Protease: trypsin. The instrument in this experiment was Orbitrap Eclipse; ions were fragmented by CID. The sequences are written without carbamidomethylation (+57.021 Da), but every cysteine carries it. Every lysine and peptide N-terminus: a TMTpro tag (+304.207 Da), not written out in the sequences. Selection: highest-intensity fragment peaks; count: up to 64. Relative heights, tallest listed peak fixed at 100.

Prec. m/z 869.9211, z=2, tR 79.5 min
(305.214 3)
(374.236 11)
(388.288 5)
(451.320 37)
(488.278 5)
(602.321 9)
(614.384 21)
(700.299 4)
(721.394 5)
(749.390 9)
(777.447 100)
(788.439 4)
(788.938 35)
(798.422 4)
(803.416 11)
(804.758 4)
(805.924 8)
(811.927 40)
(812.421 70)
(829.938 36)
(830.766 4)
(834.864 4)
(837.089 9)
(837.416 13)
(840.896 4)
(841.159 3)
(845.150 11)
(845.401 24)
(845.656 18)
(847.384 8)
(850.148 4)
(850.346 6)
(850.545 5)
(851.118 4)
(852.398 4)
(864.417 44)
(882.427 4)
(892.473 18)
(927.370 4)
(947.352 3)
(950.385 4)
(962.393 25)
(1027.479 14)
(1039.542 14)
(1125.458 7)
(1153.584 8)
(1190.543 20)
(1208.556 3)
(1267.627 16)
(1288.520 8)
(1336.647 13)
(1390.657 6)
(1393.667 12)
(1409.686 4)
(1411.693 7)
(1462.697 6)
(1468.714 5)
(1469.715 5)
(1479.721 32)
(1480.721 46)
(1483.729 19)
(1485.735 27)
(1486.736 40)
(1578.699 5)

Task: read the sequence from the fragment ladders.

A neutral mass of 1737.828 Da follows from the precursor at m/z 869.9211 with charge 2+.

y ions, from the C-terminus, starting at water plus a proton (19.018):
y1 451.320: +432.302 = K(+304.21)
y2 614.384: +163.064 = Y
y3 777.447: +163.063 = Y
y4 892.473: +115.026 = D
y5 1039.542: +147.069 = F
y6 1153.584: +114.042 = N
y7 1267.627: +114.043 = N
Delta (MH+ - last y): 471.21 = S(+79.97) with the terminal +304.21

We read the b series from the N-terminus, starting from a proton (1.007):
b? 700.299: +699.292 = a gap of unknown composition
b? 962.393: +262.094 = a gap (could be D + F, or M + M, in either order)
b? 1125.458: +163.065 = Y
b? 1288.520: +163.062 = Y
Remaining mass between the last b ion and MH+ - H2O: 432.30 = K(+304.21)

For the matched peptide, S[+79.9663]NNFDYYK, the calculated mass is 1737.826 Da.

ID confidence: 0.99
Marked peaks:
451.32,y(1)
614.38,y(2)
777.45,y(3)
892.47,y(4)
1039.54,y(5)
1153.58,y(6)
1267.63,y(7)
700.30,b(3)
962.39,b(5)
1125.46,b(6)
1288.52,b(7)
488.28,b(2)-H3PO4
602.32,b(3)-H3PO4
749.39,b(4)-H3PO4
864.42,b(5)-H3PO4
1027.48,b(6)-H3PO4
1190.54,b(7)-H3PO4
305.21,whole tag